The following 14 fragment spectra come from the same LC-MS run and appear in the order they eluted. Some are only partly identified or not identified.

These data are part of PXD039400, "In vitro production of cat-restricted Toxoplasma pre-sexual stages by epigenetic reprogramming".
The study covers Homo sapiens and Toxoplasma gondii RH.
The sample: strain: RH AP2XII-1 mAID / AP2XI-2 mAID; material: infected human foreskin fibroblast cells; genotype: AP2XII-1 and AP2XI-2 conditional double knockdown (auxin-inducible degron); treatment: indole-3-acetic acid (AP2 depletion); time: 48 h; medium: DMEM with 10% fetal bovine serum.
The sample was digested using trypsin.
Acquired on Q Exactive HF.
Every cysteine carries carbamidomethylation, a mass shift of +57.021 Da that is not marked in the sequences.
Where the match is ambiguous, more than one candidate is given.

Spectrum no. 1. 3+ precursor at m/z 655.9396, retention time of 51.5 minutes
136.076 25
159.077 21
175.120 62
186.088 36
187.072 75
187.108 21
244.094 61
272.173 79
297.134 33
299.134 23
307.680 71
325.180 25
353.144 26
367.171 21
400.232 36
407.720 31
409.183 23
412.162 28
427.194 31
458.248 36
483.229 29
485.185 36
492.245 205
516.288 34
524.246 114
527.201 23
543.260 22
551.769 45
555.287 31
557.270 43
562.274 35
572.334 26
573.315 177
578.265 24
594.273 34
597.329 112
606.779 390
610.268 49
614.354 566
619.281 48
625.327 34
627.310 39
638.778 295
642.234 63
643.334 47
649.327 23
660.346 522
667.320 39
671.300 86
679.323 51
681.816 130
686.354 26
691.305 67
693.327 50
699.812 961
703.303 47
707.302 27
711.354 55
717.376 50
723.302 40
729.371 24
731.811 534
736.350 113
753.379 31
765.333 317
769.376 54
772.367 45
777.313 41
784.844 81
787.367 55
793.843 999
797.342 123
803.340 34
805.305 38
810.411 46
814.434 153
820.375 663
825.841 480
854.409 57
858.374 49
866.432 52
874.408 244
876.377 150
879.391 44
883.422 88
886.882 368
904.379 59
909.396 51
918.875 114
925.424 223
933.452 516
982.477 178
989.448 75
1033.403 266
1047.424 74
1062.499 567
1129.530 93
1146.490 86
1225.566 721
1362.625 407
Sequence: GAGEGMGEGGDM(+15.99)NGDWRPR at M+1 0.99
Order not fixed by the main ion series: G1-A2, G5-M6, G10-D11, M12-D15, W16-R17
Labelled peaks:
- 175.120: y1
- 186.088: b3
- 244.094: internal GEG
- 272.173: y2
- 307.680: y4^2+
- 485.185: b6-18
- 492.245: y8-64^2+
- 524.246: y8^2+
- 578.265: y10-64^2+
- 597.329: y4-17
- 606.779: y11-64^2+
- 610.268: y10^2+
- 614.354: y4
- 638.778: y11^2+
- 671.300: y12-64^2+
- 699.812: y13-64^2+
- 703.303: y12^2+
- 723.302: y13-17^2+
- 731.811: y13^2+
- 769.376: y6-17
- 793.843: y15-64^2+
- 825.841: y15^2+
- 883.422: y7-17
- 918.875: y17^2+

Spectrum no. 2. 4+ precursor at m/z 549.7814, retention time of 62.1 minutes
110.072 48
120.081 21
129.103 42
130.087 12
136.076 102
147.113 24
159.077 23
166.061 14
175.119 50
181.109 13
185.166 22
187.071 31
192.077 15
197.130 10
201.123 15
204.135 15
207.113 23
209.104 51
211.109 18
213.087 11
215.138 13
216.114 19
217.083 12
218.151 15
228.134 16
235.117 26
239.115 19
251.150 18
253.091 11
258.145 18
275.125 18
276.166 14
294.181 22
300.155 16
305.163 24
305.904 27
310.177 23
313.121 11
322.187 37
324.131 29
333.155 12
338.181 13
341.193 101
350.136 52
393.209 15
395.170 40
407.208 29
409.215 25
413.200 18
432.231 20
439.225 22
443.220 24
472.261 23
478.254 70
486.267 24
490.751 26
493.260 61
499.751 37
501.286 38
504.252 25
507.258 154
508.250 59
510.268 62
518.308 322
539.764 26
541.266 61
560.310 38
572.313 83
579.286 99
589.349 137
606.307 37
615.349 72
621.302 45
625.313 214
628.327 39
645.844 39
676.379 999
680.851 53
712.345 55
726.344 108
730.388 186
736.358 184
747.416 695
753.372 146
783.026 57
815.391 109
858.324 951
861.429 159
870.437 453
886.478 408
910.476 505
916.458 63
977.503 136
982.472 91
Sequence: AHDALAPHISSETLQFHHGK 0.99
Order not fixed by the main ion series: A1-H2, P7-H8, I9-S10, S11-L14
Labelled peaks:
- 110.072: immonium H
- 120.081: immonium F
- 129.103: y1-18
- 130.087: y1-17
- 147.113: y1
- 181.109: a2
- 204.135: y2
- 209.104: b2
- 324.131: b3
- 341.193: y3
- 395.170: b4
- 407.208: b8^2+
- 478.254: y4
- 507.258: b10^2+
- 508.250: b5
- 539.764: y9-18^2+
- 579.286: b6
- 625.313: y5
- 736.358: y6-17
- 753.372: y6

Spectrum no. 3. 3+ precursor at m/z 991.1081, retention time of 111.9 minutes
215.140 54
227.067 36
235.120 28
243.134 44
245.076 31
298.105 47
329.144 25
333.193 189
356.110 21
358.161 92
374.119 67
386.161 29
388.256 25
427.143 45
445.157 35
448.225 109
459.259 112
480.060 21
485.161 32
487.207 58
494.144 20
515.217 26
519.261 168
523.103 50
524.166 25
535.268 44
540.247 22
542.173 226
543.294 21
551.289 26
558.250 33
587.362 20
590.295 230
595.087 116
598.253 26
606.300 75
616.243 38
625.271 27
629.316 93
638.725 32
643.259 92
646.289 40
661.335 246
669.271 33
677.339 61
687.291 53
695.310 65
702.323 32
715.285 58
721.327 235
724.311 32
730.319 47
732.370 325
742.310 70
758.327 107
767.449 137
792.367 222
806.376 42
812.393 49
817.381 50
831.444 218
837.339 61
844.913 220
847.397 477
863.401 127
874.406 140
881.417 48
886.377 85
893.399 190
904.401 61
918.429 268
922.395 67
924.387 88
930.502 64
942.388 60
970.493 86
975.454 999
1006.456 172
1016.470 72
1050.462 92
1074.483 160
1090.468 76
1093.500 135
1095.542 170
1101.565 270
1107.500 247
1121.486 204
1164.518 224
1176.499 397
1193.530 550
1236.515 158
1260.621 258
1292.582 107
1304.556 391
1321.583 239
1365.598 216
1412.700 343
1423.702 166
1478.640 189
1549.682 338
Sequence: LEDEEAAPHTAQADATQW(+31.99)GADAAAADWK 0.90
Order not fixed by the main ion series: L1-E2, P8-T10, A13-D14, W27-K28
Labelled peaks:
- 215.140: a2
- 227.067: internal ED-18
- 235.120: internal PH
- 243.134: b2
- 245.076: internal ED
- 329.144: internal ADAA
- 333.193: y2
- 356.110: internal EDE-18
- 358.161: b3
- 374.119: internal EDE
- 445.157: internal DEEA
- 448.225: y3
- 487.207: b4
- 519.261: y4
- 535.268: internal PHTAQ
- 590.295: y5
- 606.300: internal PHTAQA
- 616.243: b5
- 661.335: y6
- 669.271: b6-18
- 687.291: b6
- 732.370: y7
- 758.327: b7
- 847.397: y8
- 904.401: y17^2+
- 918.429: y9
- 975.454: y10
- 1050.462: y20-17^2+
- 1093.500: b10
- 1107.500: y21^2+
- 1164.518: b11
- 1176.499: y11-17
- 1193.530: y11
- 1292.582: b12
- 1304.556: y12-17
- 1321.583: y12
- 1478.640: b14
- 1549.682: b15

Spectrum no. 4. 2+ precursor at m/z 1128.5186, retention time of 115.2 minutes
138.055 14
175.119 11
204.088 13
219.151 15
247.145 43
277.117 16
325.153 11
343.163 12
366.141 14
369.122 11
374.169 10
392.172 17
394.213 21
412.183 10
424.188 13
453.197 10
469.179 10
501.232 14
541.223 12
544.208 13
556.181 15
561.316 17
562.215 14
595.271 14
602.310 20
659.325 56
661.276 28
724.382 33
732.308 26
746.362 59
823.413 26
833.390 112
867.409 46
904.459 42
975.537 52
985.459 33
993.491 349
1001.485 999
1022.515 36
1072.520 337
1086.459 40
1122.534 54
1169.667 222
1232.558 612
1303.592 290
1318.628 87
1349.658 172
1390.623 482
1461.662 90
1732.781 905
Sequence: VFFEPSSASACAPASSGPLCGR at M+1 0.99
Order not fixed by the main ion series: V1-F2, P5-S7, P13-A14, P18-L19, C20-G21
Labelled peaks:
- 175.119: y1
- 219.151: a2
- 247.145: b2
- 277.117: internal FE
- 343.163: internal PSSA
- 392.172: y3
- 394.213: b3
- 424.188: internal FFE
- 501.232: internal PSSASA
- 602.310: y5
- 659.325: y6
- 746.362: y7
- 833.390: y8
- 1001.485: y10
- 1072.520: y11
- 1232.558: y12
- 1303.592: y13
- 1390.623: y14
- 1461.662: y15
- 1732.781: y18

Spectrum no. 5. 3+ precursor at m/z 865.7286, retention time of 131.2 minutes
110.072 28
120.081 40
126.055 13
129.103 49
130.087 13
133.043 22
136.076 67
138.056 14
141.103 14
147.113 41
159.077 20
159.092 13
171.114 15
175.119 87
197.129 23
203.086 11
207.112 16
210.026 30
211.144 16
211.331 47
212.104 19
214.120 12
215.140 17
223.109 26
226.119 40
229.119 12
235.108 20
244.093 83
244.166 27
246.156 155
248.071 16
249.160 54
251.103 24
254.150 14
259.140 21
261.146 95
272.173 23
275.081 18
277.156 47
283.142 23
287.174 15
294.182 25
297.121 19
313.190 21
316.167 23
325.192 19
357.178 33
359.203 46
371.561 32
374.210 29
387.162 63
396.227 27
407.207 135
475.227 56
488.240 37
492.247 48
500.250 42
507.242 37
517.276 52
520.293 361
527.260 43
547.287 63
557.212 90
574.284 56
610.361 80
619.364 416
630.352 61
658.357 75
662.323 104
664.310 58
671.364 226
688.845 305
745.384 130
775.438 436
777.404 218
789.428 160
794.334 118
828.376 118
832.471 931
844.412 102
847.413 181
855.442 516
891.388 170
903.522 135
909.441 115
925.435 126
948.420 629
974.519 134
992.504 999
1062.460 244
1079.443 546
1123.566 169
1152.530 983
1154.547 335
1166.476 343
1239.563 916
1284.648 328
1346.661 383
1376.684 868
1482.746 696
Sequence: YLPPPPSADNDGMSCCGGVVLMTR at M+1 0.98
Order not fixed by the main ion series: Y1-L2, P5-M13, G18-V19, M22-T23
Labelled peaks:
- 133.043: immonium C(cam)
- 136.076: immonium Y
- 175.119: y1
- 214.120: internal GGV
- 249.160: a2
- 259.140: b2-18
- 275.081: internal CGG
- 277.156: b2
- 313.190: internal GGVV
- 374.210: b3
- 407.207: y3
- 488.240: y9-17^2+
- 520.293: y4
- 547.287: internal PPPPSA
- 619.364: y5
- 775.438: y7
- 832.471: y8
- 992.504: y9
- 1062.460: y20^2+
- 1152.530: y10
- 1239.563: y11

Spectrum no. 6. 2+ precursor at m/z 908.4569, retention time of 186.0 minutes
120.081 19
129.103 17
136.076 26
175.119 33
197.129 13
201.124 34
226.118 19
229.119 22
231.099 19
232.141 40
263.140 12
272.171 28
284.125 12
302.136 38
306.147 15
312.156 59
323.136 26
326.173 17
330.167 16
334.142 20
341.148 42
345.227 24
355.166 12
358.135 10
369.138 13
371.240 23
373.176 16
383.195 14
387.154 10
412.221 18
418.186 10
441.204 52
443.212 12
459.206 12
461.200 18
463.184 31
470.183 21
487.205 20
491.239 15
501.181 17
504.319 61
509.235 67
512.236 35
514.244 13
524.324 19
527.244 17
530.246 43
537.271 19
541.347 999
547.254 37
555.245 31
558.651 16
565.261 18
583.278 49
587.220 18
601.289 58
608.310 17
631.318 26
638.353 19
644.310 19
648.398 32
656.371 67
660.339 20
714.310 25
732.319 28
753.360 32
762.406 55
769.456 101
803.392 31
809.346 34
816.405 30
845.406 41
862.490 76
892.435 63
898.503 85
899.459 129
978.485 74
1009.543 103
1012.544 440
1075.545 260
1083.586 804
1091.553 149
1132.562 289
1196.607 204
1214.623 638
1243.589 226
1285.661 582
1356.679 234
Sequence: DLTEAAMANELDPVIGR at M+1 0.99
Order not fixed by the main ion series: D1-L2, P13-V14
Labelled peaks:
- 175.119: y1
- 197.129: internal PV
- 201.124: a2
- 229.119: b2
- 231.099: internal TE
- 232.141: y2
- 284.125: internal TEA-18
- 302.136: internal TEA
- 312.156: b3-18
- 326.173: internal LDP
- 330.167: b3
- 345.227: y3
- 373.176: internal TEAA
- 441.204: b4-18
- 459.206: b4
- 512.236: b5-18
- 524.324: y5-17
- 530.246: b5
- 541.347: y5
- 583.278: b6-18
- 601.289: b6
- 656.371: y6
- 714.310: b7-18
- 732.319: b7
- 769.456: y7
- 898.503: y8
- 1012.544: y9
- 1083.586: y10
- 1196.607: y11-18
- 1214.623: y11
- 1285.661: y12

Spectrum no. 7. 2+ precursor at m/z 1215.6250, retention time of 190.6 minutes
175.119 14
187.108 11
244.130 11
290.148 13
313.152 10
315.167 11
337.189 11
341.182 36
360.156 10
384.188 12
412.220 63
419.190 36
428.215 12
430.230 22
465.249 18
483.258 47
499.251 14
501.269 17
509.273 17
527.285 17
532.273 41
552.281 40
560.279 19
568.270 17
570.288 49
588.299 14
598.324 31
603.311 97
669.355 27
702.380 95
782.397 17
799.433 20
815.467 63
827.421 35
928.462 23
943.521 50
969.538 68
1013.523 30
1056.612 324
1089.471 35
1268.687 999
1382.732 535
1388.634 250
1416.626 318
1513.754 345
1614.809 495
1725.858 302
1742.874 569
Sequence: SVTAAASVQTMNPDLQIVALEDR at M+1 0.99
Order not fixed by the main ion series: S1-V2, T3-A5, Q9-T10, P13-D14
Labelled peaks:
- 175.119: y1
- 187.108: b2
- 244.130: internal TAA
- 290.148: y2
- 315.167: internal SVQ
- 341.182: b4-18
- 412.220: b5-18
- 419.190: y3
- 430.230: b5
- 483.258: b6-18
- 501.269: b6
- 532.273: y4
- 570.288: b7-18
- 588.299: b7
- 603.311: y5
- 669.355: b8-18
- 702.380: y6
- 815.467: y7
- 943.521: y8
- 1056.612: y9
- 1268.687: y11
- 1382.732: y12
- 1513.754: y13
- 1725.858: y15-17
- 1742.874: y15

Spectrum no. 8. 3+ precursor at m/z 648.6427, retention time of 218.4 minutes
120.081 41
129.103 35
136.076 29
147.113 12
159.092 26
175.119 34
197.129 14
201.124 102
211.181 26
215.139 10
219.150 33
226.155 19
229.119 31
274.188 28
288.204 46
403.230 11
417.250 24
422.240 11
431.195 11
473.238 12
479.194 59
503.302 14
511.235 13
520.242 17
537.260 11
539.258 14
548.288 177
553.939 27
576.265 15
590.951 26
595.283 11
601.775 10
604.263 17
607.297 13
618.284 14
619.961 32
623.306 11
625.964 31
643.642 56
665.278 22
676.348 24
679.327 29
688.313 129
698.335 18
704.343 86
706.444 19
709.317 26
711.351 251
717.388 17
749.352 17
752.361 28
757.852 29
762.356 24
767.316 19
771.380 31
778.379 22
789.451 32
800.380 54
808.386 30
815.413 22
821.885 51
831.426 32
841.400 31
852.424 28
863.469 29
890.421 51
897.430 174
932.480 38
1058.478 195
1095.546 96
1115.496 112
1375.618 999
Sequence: DLDPKPYW(+31.99)WYMELR 0.90
Order not fixed by the main ion series: D1-L2, D3-P4, P6-Y7
Labelled peaks:
- 136.076: immonium Y
- 159.092: immonium W
- 175.119: y1
- 201.124: a2
- 226.155: internal PK
- 229.119: b2
- 288.204: y2
- 417.250: y3
- 479.194: internal PYW(+31.99)
- 548.288: y4
- 665.278: internal PYW(+31.99)W
- 688.313: y9^2+
- 704.343: internal PKPYW(+31.99)
- 711.351: y5
- 752.361: y10^2+
- 890.421: internal PKPYW(+31.99)W
- 897.430: y6
- 1115.496: y7
- 1375.618: y9

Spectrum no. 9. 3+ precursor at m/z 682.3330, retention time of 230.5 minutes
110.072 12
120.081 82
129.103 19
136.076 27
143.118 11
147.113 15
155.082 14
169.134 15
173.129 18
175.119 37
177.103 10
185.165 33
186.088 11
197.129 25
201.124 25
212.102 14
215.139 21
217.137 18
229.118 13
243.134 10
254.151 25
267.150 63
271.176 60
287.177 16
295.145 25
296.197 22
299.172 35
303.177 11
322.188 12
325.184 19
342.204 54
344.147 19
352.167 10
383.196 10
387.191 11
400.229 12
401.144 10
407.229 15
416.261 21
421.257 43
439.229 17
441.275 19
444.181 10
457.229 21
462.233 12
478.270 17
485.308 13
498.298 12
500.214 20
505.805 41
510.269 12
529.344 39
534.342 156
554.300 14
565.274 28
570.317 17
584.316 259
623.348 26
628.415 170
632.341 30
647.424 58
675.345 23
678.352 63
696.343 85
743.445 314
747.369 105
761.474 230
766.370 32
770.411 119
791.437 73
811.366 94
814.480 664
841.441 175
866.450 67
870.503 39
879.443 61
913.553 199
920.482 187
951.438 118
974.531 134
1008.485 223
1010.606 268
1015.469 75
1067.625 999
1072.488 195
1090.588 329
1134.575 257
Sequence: AGGIIGTAFGQGGFDW(+31.99)AM(+15.99)LK 0.40
Labelled peaks:
- 120.081: immonium F
- 129.103: y1-18
- 147.113: y1
- 186.088: b3
- 271.176: a4
- 299.172: b4
- 407.229: y3
- 478.270: y4
- 570.317: b7
- 623.348: b8-18
- 632.341: y5-64
- 696.343: y5
- 747.369: y6-64
- 770.411: b9-18
- 811.366: y6
- 1008.485: y9-64
- 1015.469: y8
- 1072.488: y9

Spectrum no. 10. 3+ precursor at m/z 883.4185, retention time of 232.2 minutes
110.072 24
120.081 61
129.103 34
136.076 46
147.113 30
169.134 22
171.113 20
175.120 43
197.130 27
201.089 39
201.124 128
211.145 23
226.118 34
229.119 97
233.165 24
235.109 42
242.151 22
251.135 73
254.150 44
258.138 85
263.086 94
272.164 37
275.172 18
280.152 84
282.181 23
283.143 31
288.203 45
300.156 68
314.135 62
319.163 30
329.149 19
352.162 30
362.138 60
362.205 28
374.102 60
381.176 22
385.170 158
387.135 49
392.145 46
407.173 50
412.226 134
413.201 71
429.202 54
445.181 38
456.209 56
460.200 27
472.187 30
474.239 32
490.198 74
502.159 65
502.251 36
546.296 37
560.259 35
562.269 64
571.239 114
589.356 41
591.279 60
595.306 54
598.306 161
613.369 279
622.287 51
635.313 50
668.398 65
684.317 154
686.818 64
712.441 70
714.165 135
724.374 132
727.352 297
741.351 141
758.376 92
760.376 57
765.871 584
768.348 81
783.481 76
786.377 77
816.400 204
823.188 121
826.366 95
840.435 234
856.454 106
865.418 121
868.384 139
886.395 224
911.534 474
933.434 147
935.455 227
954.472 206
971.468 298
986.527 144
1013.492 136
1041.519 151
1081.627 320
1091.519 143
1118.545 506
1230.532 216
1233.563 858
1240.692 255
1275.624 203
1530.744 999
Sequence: DIAEQM(+15.99)DVPTPSIDFMIEWHQK at M+2 0.98
Order not fixed by the main ion series: D1-I2, Q5-P9, P11-I13
Labelled peaks:
- 110.072: immonium H
- 120.081: immonium F
- 129.103: y1-18
- 147.113: y1
- 201.124: a2
- 229.119: b2
- 272.164: a3
- 275.172: y2
- 300.156: b3
- 362.138: internal M(+15.99)DV
- 412.226: y3
- 413.201: internal DVPT
- 429.202: b4
- 490.198: internal QM(+15.99)DV
- 598.306: y4
- 727.352: y5
- 765.871: y12^2+
- 816.400: y13^2+
- 840.435: y6
- 971.468: y7
- 1118.545: y8
- 1233.563: y9
- 1530.744: y12

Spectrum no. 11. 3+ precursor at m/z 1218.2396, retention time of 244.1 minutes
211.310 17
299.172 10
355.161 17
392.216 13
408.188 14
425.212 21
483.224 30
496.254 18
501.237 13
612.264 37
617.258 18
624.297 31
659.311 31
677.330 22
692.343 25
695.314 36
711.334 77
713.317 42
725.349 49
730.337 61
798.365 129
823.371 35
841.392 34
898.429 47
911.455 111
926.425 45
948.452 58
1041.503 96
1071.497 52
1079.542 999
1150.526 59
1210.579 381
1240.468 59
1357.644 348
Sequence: NALSDSAAPAAANPSTMPEGAQEIFMPALSSTMTSGK at M+1 0.75 or NALSDSAAPAAAN(+0.98)PSTMPEGAQEIFMPALSSTMTSGK 0.15
The 1 Da shift has two readings: isotope or deamidation.
Labelled peaks under the best match:
- 299.172: b3
- 355.161: internal PEGA
- 392.216: y4
- 425.212: internal PAAAN
- 483.224: b5-18
- 501.237: b5
- 612.264: internal PEGAQE
- 624.297: y6
- 659.311: b7
- 711.334: y7
- 713.317: b8-17
- 730.337: b8
- 798.365: y8
- 898.429: b10
- 911.455: y9
- 1041.503: y20^2+
- 1079.542: y11
- 1210.579: y12
- 1357.644: y13

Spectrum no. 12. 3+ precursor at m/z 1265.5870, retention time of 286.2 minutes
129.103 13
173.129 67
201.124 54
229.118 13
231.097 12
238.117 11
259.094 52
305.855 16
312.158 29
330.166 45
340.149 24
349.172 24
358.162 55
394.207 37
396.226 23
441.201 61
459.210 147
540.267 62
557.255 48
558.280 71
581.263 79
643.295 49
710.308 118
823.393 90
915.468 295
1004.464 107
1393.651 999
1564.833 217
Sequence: TVEEVVDNESFFNFFTDHEIPSEEKIETMSDK at M+2 0.80
Labelled peaks:
- 129.103: y1-18
- 173.129: a2
- 201.124: b2
- 229.118: internal VE
- 231.097: internal ET
- 259.094: internal EE
- 312.158: b3-18
- 330.166: b3
- 340.149: internal VEE-18
- 349.172: y3
- 358.162: internal VEE
- 441.201: b4-18
- 459.210: b4
- 540.267: b5-18
- 558.280: b5
- 581.263: y5
- 710.308: y6
- 823.393: y7
- 1393.651: y12

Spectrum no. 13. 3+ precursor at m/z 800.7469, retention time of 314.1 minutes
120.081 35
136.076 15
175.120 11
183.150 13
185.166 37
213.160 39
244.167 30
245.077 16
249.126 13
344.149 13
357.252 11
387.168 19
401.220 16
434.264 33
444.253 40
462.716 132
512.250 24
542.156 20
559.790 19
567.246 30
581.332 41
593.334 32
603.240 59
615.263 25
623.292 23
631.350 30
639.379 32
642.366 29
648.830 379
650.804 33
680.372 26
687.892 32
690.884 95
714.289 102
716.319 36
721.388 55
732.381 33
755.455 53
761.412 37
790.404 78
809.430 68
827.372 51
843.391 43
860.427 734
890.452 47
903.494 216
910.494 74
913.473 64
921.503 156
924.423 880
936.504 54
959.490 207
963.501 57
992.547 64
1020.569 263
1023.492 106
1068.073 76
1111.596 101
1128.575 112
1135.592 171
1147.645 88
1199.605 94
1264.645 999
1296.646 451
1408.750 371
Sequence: ELVHLESLVDEIVPLM(+15.99)SSW(+31.99)R 0.85
Order not fixed by the main ion series: E1-E6, S7-L8, S17-W19
Labelled peaks:
- 175.120: y1
- 185.166: internal LV-28
- 213.160: internal LV
- 245.077: internal DE
- 462.716: y7^2+
- 512.250: y8^2+
- 559.790: y9-18^2+
- 567.246: y4
- 714.289: y5
- 721.388: b6
- 790.404: b7-18
- 827.372: y6
- 860.427: y7-64
- 903.494: b8-18
- 921.503: b8
- 924.423: y7
- 959.490: y8-64
- 1020.569: b9
- 1023.492: y8
- 1135.592: b10
- 1264.645: b11

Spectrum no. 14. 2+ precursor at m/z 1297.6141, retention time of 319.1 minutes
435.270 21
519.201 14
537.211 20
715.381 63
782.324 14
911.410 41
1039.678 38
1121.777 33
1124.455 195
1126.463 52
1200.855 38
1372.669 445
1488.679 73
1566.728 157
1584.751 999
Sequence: FCQTFNLVPN(+0.98)GGGGYAVFNDIFR 0.60
Labelled peaks:
- 435.270: y3
- 519.201: b4-18
- 537.211: b4
- 911.410: b7
- 1372.669: y13
- 1566.728: y15-18
- 1584.751: y15